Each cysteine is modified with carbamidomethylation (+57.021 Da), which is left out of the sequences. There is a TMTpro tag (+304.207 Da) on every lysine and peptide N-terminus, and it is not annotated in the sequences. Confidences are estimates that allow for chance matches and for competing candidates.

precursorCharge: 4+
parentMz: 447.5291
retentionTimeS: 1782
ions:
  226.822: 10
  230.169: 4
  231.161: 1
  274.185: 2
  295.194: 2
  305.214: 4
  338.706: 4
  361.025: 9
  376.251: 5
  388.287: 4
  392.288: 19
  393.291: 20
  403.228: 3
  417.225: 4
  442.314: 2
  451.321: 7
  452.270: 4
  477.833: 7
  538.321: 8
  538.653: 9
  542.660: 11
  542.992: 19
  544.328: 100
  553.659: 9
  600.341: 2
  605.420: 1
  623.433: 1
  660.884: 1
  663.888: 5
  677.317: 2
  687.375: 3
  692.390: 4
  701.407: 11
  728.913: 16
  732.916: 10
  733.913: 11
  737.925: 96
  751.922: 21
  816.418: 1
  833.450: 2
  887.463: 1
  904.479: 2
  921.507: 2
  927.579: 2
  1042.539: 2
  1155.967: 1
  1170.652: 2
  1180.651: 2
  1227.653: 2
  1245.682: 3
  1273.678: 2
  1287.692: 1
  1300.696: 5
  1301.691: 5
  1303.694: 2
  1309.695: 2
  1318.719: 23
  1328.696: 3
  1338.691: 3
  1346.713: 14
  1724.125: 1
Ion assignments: y1 +K 451.321, y2++ +K 442.314, y3++ +A 477.833, b1++ +R 231.161, b4 +NEE 833.450, b4++ 417.225, b5 +A 904.479, b3-NH3 687.375, b4-NH3 816.418, cleaved tag 305.214
Peptide: RNEEAKK 90%
Mods: only the fixed ones
Calculated monoisotopic mass: 1786.0883 Da
Precursor mass error: -0.5 ppm
Intensity explained: 6%
Backbone bonds with an ion: 4 of 6
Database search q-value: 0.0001
Stretches of unproven order: N2-E4

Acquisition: Protease for the digest: trypsin. These spectra were measured on Orbitrap Fusion Lumos.